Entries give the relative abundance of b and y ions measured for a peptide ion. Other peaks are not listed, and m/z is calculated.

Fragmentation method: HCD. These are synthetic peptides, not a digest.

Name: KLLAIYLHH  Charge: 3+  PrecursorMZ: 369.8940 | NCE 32
136.078;1000 [imm(Y)]
156.077;850 [y1+]
203.614;30 [y3++]
242.186;50 [b2+]
285.145;60 [y4++]
293.136;290 [y2+]
341.687;10 [y5++]
355.270;120 [b3+]
406.220;250 [y3+]
426.307;540 [b4+]
539.392;170 [b5+]
569.283;290 [y4+]
682.367;40 [y5+]
702.455;20 [b6+]
753.404;50 [y6+]
866.488;20 [y7+]

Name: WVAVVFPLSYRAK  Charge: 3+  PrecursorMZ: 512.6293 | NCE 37
147.113;10 [y1+]
286.155;150 [b2+]
312.677;10 [y5++]
357.192;100 [b3+]
374.251;20 [y3+]
417.745;350 [y7++]
456.261;90 [b4+]
491.279;100 [y8++]
537.314;80 [y4+]
555.329;40 [b5+]
624.346;540 [y5+]
702.397;20 [b6+]
737.430;330 [y6+]
834.483;1000 [y7+]
981.552;260 [y8+]
1080.620;110 [y9+]

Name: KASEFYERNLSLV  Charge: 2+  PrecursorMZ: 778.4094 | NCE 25
200.139;110 [b2+]
231.170;80 [y2+]
287.171;40 [b3+]
318.202;20 [y3+]
416.214;80 [b4+]
563.282;120 [b5+]
619.812;280 [b10++]
663.328;620 [b11++]
701.430;90 [y6+]
719.870;1000 [b12++]
726.346;50 [b6+]
830.473;90 [y7+]
855.388;50 [b7+]
993.536;150 [y8+]
1011.489;20 [b8+]
1125.532;20 [b9+]
1140.605;130 [y9+]
1238.616;30 [b10+]
1269.647;40 [y10+]
1325.648;30 [b11+]
1356.679;120 [y11+]
1427.717;70 [y12+]

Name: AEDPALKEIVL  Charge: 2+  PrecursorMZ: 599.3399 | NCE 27
132.102;460 [y1+]
201.087;500 [b2+]
231.170;490 [y2+]
316.114;500 [b3+]
413.167;30 [b4+]
427.716;60 [b8++]
441.787;510 [y8++]
484.204;50 [b5+]
484.258;180 [b9++]
499.300;90 [y9++]
533.793;130 [b10++]
597.288;270 [b6+]
601.392;130 [y5+]
714.476;90 [y6+]
725.383;40 [b7+]
785.513;70 [y7+]
854.425;330 [b8+]
882.566;560 [y8+]
967.509;1000 [b9+]
997.593;250 [y9+]
1066.578;410 [b10+]

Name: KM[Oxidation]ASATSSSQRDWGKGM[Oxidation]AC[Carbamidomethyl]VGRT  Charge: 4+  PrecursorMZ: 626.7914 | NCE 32
276.138;167 [b2+]
333.188;250 [y3+]
432.257;250 [y4+]
434.207;83 [b4+]
498.242;167 [y9++]
592.287;500 [y5+]
606.292;250 [b6+]
619.792;500 [y11++]
633.625;167 [y17+++]
633.791;333 [b12++]
663.324;583 [y6+]
667.307;333 [y18+++]
690.986;333 [y19+++]
719.997;500 [y20+++]
743.676;1000 [y21+++]
755.356;167 [y13++]
792.688;667 [y22+++]
819.385;167 [y14++]
862.901;83 [y15++]
867.381;250 [y8+]
906.417;83 [y16++]
949.933;167 [y17++]
1000.457;167 [y18++]
1079.492;167 [y20++]

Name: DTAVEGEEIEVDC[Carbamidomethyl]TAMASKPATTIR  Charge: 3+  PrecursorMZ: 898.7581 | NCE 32
175.119;127 [y1+]
217.082;190 [b2+]
288.119;825 [b3+]
288.203;48 [y2+]
387.187;302 [b4+]
389.251;48 [y3+]
472.780;16 [y9++]
490.298;48 [y4+]
516.230;95 [b5+]
538.300;48 [y10++]
561.336;32 [y5+]
573.251;32 [b6+]
573.819;32 [y11++]
624.342;48 [y12++]
658.388;1000 [y6+]
702.294;32 [b7+]
761.871;206 [y14++]
786.483;190 [y7+]
811.405;238 [y15++]
831.337;32 [b8+]
873.515;428 [y8+]
875.927;286 [y16++]
932.469;206 [y17++]
944.552;460 [y9+]
996.990;127 [y18++]
1061.511;63 [y19++]
1075.593;333 [y10+]
1090.022;222 [y20++]
1146.630;302 [y11+]
1154.543;238 [y21++]
1204.078;32 [y22++]
1247.678;222 [y12+]
1522.735;365 [y14+]
1621.804;159 [y15+]
1750.846;95 [y16+]

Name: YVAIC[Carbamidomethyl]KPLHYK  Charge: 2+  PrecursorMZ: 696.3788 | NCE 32
147.113;110 [y1+]
263.139;1000 [b2+]
310.176;400 [y2+]
334.176;840 [b3+]
447.235;280 [y3+]
473.252;280 [y7++]
529.794;200 [y8++]
541.794;50 [b9++]
560.319;40 [y4+]
565.313;700 [y9++]
614.847;220 [y10++]
657.372;790 [y5+]
785.467;270 [y6+]
945.497;830 [y7+]
1058.582;350 [y8+]
1082.582;130 [b9+]
1129.619;950 [y9+]

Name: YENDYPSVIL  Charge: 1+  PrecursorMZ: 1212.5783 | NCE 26
245.186;20 [y2+]
293.113;40 [b2+]
344.254;20 [y3+]
407.156;30 [b3+]
522.183;200 [b4+]
528.339;1000 [y5+]
685.246;270 [b5+]
691.403;90 [y6+]
782.299;40 [b6+]
869.331;60 [b7+]
968.400;280 [b8+]
1081.484;180 [b9+]

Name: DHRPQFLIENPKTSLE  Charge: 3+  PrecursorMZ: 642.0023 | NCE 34
148.060;510 [y1+]
253.093;160 [b2+]
261.145;130 [y2+]
317.656;370 [b5++]
337.690;40 [y6++]
391.191;1000 [b6++]
409.194;150 [b3+]
447.733;800 [b7++]
449.224;40 [y4+]
504.275;220 [b8++]
506.247;20 [b4+]
568.796;200 [b9++]
577.319;90 [y5+]
625.817;130 [b10++]
634.306;200 [b5+]
674.372;520 [y6+]
738.391;20 [b12++]
758.406;20 [y13++]
781.374;430 [b6+]
788.415;130 [y7+]
788.915;50 [b13++]
832.431;70 [b14++]
836.457;20 [y14++]
894.458;470 [b7+]
917.457;140 [y8+]
1007.542;130 [b8+]
1030.542;100 [y9+]
1136.585;130 [b9+]
1143.626;30 [y10+]
1250.628;90 [b10+]

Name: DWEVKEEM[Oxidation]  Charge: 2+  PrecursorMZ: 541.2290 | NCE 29
166.053;210 [y1+]
295.096;40 [y2+]
302.114;830 [b2+]
424.138;40 [y3+]
431.156;260 [b3+]
483.715;50 [y7++]
530.225;30 [b4+]
552.233;380 [y4+]
651.302;610 [y5+]
780.344;1000 [y6+]
787.362;20 [b6+]
916.405;40 [b7+]

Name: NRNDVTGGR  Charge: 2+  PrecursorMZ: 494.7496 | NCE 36
175.119;473 [y1+]
232.140;95 [y2+]
271.151;203 [b2+]
289.162;216 [y3+]
385.194;54 [b3+]
390.210;459 [y4+]
437.728;54 [y8++]
489.278;959 [y5+]
500.221;1000 [b4+]
599.290;324 [b5+]
604.305;311 [y6+]
700.337;243 [b6+]
718.348;662 [y7+]
757.359;135 [b7+]
814.380;257 [b8+]